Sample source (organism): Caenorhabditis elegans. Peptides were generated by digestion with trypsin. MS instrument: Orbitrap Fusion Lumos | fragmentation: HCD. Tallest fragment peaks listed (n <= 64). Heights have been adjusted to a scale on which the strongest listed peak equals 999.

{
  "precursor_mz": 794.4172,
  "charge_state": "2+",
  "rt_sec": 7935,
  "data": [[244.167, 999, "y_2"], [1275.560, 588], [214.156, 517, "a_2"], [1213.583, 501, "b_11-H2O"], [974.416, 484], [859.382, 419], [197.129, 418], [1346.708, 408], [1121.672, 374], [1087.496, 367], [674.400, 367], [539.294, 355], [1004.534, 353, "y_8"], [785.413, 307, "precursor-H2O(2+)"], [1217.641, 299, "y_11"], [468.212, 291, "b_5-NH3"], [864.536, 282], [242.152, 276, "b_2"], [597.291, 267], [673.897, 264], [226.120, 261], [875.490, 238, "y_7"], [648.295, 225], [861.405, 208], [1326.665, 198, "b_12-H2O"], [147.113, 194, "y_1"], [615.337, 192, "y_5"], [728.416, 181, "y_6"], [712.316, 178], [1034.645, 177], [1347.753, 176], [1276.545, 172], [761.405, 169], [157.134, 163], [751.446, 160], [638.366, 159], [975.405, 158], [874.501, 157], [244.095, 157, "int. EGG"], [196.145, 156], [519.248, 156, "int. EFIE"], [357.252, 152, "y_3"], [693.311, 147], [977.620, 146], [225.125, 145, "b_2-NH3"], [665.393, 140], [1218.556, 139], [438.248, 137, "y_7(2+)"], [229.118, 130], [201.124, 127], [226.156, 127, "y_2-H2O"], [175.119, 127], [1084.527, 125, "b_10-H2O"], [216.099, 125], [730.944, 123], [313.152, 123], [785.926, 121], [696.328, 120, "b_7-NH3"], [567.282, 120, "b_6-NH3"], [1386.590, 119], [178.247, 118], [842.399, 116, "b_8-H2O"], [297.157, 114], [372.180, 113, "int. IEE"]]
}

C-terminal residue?
Lysine [K].

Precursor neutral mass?
Multiplying (m/z − 1.00728) by 2 gives a neutral mass of 1586.820 Da.

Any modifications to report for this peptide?
No, none to report.

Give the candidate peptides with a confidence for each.
QLEGGVEFIEEIPK
How sure: 0.99

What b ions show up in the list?
b2.

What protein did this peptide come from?
4-coumarate--CoA ligase (acs-14, Q19339), residues 512 to 525.

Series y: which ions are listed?
y1, y2, y3, y5, y6, y7, y8 and y11.

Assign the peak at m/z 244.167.
The ion y_2 gives the peak at m/z 244.167; it corresponds to the last 2 residues (PK), charge 1+.